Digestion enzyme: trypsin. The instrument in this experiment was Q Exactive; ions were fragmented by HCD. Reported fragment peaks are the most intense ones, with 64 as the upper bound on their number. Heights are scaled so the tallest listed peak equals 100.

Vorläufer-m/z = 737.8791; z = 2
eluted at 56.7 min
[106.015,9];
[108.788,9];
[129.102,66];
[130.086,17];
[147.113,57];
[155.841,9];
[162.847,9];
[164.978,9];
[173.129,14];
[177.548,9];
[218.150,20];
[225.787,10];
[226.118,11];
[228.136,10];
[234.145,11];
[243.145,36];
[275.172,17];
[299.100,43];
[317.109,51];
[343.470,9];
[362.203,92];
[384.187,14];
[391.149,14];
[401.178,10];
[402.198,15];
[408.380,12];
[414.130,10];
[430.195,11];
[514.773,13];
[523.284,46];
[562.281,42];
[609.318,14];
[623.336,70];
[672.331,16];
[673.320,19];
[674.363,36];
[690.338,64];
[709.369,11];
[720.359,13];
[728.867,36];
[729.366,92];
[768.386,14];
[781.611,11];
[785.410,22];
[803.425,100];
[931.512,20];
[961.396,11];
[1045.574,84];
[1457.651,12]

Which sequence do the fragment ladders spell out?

A neutral mass of 1473.744 Da follows from the precursor at m/z 737.8791 with charge 2+.

y ions in order from the C-terminus, measured from water plus a proton (19.018):
y1 147.113: +128.095 = K
y2 218.150: +71.037 = A
y3 275.172: +57.022 = G
y4 362.203: +87.031 = S
y6 562.281: +200.078 = a gap, perhaps A + E
y7 690.338: +128.057 = Q
y8 803.425: +113.087 = L/I
y9 931.512: +128.087 = K
y10 1045.574: +114.062 = N
The whole peptide (MH+) lies 429.18 above the last y ion, matching a stretch of undetermined residues

b ions, from the N-terminus, starting at a proton (1.007):
b? 317.109: +316.102 = a stretch of undetermined residues
b? 430.195: +113.086 = L/I
b? 672.331: +242.136 = a gap, perhaps E + L/I, or K + N
b? 785.410: +113.079 = L/I

So far the sequence reads [gap 316.102]LNKLQ[gap 200.078]SGAK, with masses in place of the unread parts. Leu and Ile weigh the same, so both are written L.

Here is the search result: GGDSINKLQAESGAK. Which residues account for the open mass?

GGDS weighs 316.102, for the gap of 316.102.
AE weighs 200.080, for the gap of 200.078.
The whole peptide comes to 1473.742 Da, against 1473.744 measured.

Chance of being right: 99%
Fragment assignments: 803.425 is y8; 362.203 is y4; 729.366 is precursor-NH3++; 1045.574 is y10; 623.336 is y12++; 129.102 is y1-H2O; 690.338 is y7; 147.113 is y1; 317.109 is b4; 523.284 is y10++; 299.100 is b4-H2O; 562.281 is y6; 728.867 is precursor-H2O++; 243.145 is NK internal; 785.410 is b8; 218.150 is y2; 931.512 is y9; 673.320 is y7-NH3; 275.172 is y3; 130.086 is y1-NH3; 672.331 is b7; 402.198 is a5; 768.386 is b8-NH3; 514.773 is y10-NH3++; 709.369 is y14++; 430.195 is b5; 228.136 is IN internal